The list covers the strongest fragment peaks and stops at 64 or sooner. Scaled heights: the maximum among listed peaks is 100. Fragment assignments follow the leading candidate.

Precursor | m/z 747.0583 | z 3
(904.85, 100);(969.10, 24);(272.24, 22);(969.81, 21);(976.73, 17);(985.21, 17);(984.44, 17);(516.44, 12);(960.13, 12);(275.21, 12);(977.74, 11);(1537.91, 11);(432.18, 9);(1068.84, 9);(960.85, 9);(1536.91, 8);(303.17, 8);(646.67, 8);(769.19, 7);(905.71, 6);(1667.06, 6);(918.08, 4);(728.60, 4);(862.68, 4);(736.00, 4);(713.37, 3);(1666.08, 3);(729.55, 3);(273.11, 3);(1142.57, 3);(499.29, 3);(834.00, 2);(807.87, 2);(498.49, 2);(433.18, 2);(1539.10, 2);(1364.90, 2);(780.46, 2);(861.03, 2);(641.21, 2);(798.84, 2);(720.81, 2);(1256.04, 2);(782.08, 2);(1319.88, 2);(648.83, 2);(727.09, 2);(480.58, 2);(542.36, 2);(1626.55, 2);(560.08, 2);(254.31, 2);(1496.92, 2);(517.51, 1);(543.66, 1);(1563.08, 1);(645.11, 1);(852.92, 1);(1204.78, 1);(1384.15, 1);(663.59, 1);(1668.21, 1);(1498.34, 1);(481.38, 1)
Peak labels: 272.24 (y2+ +PR), 984.44 (y8+), 904.85 (y15++), 969.10 (y16++ +E), 646.67 (y16+++), 303.17 (b2+ +[Delta:H(2)C(2)]-LY), 432.18 (b3+ +E), 1142.57 (b9+), 960.13 (y16-H2O++), 918.08 (b15-H2O++), 275.21 (a2+), 433.18 (b3+ isotope)
Candidates, best first: {"[Delta:H(2)C(2)]-LYEPDQLQELKIENLDPR": "35%", "something unlisted": "65%"}
Precursor neutral mass: 2238.153 Da

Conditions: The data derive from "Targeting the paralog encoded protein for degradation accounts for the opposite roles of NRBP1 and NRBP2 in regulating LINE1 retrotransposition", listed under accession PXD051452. Species: Homo sapiens. Recorded for this sample: strain: MCF-7; material: cells; extract: immunoprecipitate, in-gel trypsin digest. Enzymatic digestion was performed using trypsin. Fragment m/z values are accurate only to about 0.5.